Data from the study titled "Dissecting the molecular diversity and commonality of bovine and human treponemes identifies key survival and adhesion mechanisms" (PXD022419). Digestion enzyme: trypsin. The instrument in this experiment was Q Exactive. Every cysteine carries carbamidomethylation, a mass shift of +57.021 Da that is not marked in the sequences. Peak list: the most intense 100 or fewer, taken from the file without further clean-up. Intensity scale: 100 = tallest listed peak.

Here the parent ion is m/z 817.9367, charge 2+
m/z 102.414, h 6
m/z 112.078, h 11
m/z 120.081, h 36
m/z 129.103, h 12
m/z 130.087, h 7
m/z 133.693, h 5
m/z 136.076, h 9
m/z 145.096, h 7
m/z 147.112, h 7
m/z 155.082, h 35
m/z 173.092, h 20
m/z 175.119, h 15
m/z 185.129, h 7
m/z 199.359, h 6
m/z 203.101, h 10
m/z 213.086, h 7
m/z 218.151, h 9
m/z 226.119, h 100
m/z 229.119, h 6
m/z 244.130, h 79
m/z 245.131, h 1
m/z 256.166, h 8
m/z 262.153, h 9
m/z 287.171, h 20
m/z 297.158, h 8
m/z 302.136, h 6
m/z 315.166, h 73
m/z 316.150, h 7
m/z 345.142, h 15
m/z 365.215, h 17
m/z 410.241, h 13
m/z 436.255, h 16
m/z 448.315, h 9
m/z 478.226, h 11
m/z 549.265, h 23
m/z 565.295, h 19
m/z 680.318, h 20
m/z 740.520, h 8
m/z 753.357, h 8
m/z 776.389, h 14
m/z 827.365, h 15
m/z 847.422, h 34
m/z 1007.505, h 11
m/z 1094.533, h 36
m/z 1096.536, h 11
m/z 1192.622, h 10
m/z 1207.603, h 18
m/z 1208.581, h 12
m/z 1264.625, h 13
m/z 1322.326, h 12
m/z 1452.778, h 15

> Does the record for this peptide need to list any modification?
No, none.

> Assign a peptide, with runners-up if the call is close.
ATAAILSDVLDEAFAK (prob. 0.99)

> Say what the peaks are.
226.119 = b3-H2O | 244.130 = b3 | 315.166 = b4 | 1094.533 = y10 | 120.081 = imm. F | 155.082 = b2-H2O | 680.318 = y6 | 287.171 = a4 | 173.092 = b2 | 565.295 = y5 | 1207.603 = y11 | 365.215 = y3 | 436.255 = y4 | 776.389 = y7-NH3 | 410.241 = b5-H2O | 129.103 = y1-H2O | 1007.505 = y9 | 218.151 = y2 | 297.158 = b4-H2O | 256.166 = AAI internal | 130.087 = y1-NH3 | 316.150 = LSD internal | 147.112 = y1 | 145.096 = a2 | 185.129 = AI internal | 229.119 = LD internal | 302.136 = SDV internal | 245.131 = b3 iso1
Probably mixed in: TENLEFGTGAVAAMTLAQVASESR [z=3] - 175.119 = y1 | 262.153 = y2 | 345.142 = b3 | 478.226 = y4 | 549.265 = y5 | 847.422 = y8